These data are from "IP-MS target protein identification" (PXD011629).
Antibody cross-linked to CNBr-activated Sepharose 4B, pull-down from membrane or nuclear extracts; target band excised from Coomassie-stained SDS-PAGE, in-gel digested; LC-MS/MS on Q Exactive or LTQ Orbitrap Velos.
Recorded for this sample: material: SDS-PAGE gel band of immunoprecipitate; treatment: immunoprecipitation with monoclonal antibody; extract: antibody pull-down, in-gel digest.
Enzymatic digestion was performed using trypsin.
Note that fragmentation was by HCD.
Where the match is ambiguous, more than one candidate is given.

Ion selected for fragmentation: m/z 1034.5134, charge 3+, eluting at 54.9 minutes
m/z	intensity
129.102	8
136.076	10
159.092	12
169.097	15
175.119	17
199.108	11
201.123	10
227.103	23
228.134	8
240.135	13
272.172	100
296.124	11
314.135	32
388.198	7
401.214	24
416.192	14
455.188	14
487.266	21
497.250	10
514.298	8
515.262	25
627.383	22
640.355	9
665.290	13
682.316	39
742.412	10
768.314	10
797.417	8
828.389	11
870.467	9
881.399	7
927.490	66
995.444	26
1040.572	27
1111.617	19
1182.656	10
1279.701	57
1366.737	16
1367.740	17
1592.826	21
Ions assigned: 175.119 (y1+ +R) | 272.172 (y2+ +P) | 401.214 (y3+ +E) | 514.298 (y4+ +L) | 627.383 (y5+ +L) | 742.412 (y6+ +D) | 870.467 (y7+ +Q) | 927.490 (y8+ +G) | 1040.572 (y9+ +L) | 1111.617 (y10+ +A) | 1182.656 (y11+ +A) | 1279.701 (y12+ +P) | 640.355 (y12++) | 1366.737 (y13+ +S) | 1592.826 (y15+ +PE) | 201.123 (b2+ +VT) | 515.262 (b5+ +AGW) | 828.389 (b8+ +PSE) | 497.250 (b5-H2O+) | 487.266 (a5+) | 169.097 (internal PA) | 199.108 (internal EP-CO) | 227.103 (internal EP) | 228.134 (internal LN) | 240.135 (internal PAA) | 296.124 (internal PSE-H2O) | 314.135 (internal PSE) | 416.192 (internal TAGW) | 455.188 (internal PGQGD) | 159.092 (imm. W) | 1367.740 (y13+ isotope)
Candidates:
* VTAGWPSEPGQGDLNPESPAALGQDLLEPR (0.99)
Calculated monoisotopic mass: 3100.5102 Da; Precursor mass error: +2.6 ppm; Intensity explained: 84%; Bond coverage: 17 of 29; Species: Homo sapiens; Order taken from the database: V1-T2, A3-W5, P6-E8, P9-N15, P16-E17